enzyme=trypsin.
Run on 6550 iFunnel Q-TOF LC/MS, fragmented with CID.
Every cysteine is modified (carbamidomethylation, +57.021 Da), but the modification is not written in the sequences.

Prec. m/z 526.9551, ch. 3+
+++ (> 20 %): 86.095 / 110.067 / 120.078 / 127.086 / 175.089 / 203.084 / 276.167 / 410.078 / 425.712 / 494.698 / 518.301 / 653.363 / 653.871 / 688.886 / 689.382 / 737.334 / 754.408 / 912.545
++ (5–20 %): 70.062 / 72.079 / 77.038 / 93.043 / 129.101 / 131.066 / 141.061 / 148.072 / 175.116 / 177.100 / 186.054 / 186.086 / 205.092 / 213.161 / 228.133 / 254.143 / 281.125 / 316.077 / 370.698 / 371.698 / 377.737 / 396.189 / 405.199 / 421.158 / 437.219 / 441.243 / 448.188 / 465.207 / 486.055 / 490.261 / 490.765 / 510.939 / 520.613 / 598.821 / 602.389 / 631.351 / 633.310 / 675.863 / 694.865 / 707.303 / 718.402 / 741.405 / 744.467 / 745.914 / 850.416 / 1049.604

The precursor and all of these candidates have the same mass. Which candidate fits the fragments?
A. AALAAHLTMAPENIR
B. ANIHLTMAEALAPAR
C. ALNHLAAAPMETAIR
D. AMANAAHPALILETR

It's D: AMANAAHPALILETR.

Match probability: 99%
Fragment annotation: 86.095 is imm. L/I | 175.089 is a2 | 175.116 is y1 | 203.084 is b2 | 276.167 is y2 | 518.301 is y4 | 653.363 is y12++ | 688.886 is y13++ | 689.382 is y13++ iso1 | 744.467 is y6 | 754.408 is y14++ | 912.545 is y8 | 1049.604 is y9